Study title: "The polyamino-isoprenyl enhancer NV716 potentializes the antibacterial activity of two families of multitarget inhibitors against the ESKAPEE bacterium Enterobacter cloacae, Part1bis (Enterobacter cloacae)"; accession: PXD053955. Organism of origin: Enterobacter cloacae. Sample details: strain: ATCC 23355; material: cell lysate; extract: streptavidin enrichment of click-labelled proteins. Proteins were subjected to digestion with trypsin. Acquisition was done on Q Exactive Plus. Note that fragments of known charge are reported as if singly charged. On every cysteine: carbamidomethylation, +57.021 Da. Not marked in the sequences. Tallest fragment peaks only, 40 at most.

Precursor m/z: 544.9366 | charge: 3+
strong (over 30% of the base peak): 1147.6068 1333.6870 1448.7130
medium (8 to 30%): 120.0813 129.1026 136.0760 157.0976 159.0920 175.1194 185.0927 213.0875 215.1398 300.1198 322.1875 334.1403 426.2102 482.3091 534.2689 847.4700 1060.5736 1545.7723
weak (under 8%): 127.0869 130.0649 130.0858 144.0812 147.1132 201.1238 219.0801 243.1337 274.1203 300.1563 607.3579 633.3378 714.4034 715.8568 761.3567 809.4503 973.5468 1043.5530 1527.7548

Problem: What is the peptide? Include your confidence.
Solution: SPDWSSFGMRPPLR
Confidence: 99%

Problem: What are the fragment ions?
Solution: 1333.69 (y11); 1448.71 (y12); 1147.61 (y10); 175.12 (y1); 1545.77 (y13); 157.10 (a2); 1060.57 (y9); 185.09 (b2); 120.08 (imm F); 213.09 (internal PD); 300.12 (b3); 159.09 (imm W); 482.31 (y4); 715.86 (y12-H2O++); 809.45 (y7-NH3); 274.12 (internal WS); 1527.75 (y13-H2O); 973.55 (y8); 1043.55 (y9-NH3)